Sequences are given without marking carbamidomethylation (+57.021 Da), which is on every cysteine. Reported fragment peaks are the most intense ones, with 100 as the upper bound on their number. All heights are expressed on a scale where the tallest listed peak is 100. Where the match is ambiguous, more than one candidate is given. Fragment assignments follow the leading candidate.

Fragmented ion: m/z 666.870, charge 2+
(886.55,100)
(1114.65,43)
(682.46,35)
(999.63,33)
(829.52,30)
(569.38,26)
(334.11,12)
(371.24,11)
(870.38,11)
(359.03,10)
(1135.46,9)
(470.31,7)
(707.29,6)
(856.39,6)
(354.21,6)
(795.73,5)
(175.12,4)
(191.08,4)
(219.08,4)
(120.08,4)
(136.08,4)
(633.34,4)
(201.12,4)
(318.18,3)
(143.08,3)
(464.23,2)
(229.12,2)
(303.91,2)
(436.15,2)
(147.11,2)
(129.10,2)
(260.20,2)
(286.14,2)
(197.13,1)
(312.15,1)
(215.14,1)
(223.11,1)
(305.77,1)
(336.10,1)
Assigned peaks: 175.12 (y1) | 371.24 (y3) | 470.31 (y4) | 569.38 (y5) | 682.46 (y6) | 829.52 (y7) | 886.55 (y8) | 999.63 (y9) | 1114.65 (y10) | 219.08 (b2) | 334.11 (b3) | 354.21 (y3-NH3) | 191.08 (a2) | 197.13 (int VP) | 201.12 (int DL-CO) | 229.12 (int DL) | 286.14 (int DLG) | 318.18 (int LGF) | 120.08 (imm(F))
Shortlist:
1) SMDLGFLVVPVR (prob. 0.99)
PTMs: none | Elemental formula: C61H101N15O16S | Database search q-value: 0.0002 | Neutral mass: 1331.725 Da

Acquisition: Sample organism: Polytomella sp. SAG 198.80. Sample details: strain: SAG 198.80; material: cells; medium: HAP medium with acetate (1 gC/L); time: exponential growth phase. Protein digestion was performed with trypsin. Mass spectrometer used: Q Exactive HF.